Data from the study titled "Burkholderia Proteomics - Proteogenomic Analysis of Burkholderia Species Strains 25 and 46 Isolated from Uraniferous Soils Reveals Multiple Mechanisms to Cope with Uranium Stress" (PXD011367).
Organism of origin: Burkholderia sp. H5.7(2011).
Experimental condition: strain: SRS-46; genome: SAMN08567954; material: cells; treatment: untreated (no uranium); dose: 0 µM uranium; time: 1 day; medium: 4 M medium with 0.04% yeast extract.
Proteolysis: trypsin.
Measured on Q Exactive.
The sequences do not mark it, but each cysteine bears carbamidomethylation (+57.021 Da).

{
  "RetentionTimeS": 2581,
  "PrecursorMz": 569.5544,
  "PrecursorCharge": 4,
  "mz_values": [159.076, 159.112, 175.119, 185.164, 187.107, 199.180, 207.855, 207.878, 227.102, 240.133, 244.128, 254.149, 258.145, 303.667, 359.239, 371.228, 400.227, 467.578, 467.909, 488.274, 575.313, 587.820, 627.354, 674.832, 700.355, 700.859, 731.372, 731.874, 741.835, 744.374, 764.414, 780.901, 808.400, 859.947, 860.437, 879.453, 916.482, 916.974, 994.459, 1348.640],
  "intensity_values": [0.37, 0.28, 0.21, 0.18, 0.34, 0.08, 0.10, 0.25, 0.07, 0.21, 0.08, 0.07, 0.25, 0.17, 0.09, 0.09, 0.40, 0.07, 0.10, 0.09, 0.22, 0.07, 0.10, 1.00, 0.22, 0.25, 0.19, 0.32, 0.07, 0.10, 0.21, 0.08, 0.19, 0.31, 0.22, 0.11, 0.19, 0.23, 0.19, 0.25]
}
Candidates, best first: {"TGVSVLGTVLPEKDDHNLPGAR": "very high"}
Mods: none; Chemical formula: C98H163N29O33; Precursor mass error: -3.6 ppm; Share of listed intensity explained: 65%; Cleavages seen: 13 of 21; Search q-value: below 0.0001; Measured neutral mass: 2274.188 Da; Order taken from the database: T1-G2, S4-V5, G7-T8, P11-K13, N17-L18, P19-A21
What each peak is: 159.076 is b2+ | 159.112 is internal VS-CO | 175.119 is y1+ | 187.107 is internal VS | 227.102 is internal PE | 240.133 is b3-H2O+ | 244.128 is internal KD | 258.145 is b3+ | 371.228 is internal VLGT | 400.227 is y4+ | 627.354 is y6+ | 674.832 is y12++ | 731.372 is y13++ | 731.874 is y13++ iso1 | 764.414 is y7+ | 780.901 is y14++ | 859.947 is y16++ | 879.453 is y8+ | 916.482 is y17++ | 994.459 is y9+ | 1348.640 is y12+